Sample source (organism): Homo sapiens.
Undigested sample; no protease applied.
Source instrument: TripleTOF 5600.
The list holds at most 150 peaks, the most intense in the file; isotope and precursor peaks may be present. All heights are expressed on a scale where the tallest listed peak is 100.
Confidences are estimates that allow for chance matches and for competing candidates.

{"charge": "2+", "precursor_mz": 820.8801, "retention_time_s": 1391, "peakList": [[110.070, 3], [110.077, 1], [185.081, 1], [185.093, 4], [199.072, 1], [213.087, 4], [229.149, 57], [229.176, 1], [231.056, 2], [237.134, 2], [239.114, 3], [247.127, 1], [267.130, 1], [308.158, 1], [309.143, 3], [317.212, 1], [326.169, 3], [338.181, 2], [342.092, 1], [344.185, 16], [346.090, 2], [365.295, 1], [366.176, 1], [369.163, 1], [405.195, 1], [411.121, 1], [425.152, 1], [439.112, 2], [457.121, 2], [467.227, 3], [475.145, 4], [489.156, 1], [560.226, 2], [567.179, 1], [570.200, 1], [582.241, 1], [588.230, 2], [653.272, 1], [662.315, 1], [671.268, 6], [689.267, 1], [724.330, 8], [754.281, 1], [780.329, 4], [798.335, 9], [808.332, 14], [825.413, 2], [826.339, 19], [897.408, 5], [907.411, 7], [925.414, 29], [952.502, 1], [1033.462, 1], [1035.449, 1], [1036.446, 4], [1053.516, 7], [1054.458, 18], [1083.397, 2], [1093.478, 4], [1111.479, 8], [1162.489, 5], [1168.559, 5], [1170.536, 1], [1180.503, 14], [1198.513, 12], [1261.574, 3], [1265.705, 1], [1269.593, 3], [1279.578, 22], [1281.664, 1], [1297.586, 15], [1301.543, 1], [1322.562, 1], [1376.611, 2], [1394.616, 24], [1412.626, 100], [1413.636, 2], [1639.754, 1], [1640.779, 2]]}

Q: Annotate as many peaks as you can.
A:
344.185,y3
952.502,y9
1281.664,y12
475.145,b4
588.230,b5
689.267,b6
826.339,b7
925.414,b8
1054.458,b9
1111.479,b10
1198.513,b11
1297.586,b12
1412.626,b13
457.121,b4-H2O
671.268,b6-H2O
808.332,b7-H2O
907.411,b8-H2O
1036.446,b9-H2O
1093.478,b10-H2O
1180.503,b11-H2O
1279.578,b12-H2O
1394.616,b13-H2O
560.226,a5
798.335,a7
897.408,a8
1269.593,a12
1640.779,p
1413.636,b13 M+1

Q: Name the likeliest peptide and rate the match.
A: EDDDITHVEGSVDPI (99%)

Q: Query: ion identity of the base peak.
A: m/z 1412.626: b13, the first 13 residues (EDDDITHVEGSVD), charge 1+.